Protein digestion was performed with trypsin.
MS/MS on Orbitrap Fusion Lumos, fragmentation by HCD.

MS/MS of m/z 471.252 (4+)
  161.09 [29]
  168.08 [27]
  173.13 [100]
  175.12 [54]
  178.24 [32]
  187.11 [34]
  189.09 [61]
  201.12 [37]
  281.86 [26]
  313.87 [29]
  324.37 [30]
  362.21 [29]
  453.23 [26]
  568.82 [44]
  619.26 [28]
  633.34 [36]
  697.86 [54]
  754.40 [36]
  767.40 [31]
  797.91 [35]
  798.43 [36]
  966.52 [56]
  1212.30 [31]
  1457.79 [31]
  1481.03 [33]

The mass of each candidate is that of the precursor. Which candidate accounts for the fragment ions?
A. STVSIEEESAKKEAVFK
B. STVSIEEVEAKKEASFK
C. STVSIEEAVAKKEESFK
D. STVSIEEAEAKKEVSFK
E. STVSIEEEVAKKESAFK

Select C (STVSIEEAVAKKEESFK). Counting the matched b and y ions gives 6 for A, 6 for B, 8 for C, 6 for D and 6 for E.

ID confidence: 99%
What each peak is:
189.09,b2
966.52,y8
697.86,y12(2+)
568.82,y10(2+)
633.34,y11(2+)
754.40,y13(2+)
797.91,y14(2+)
767.40,y6
161.09,a2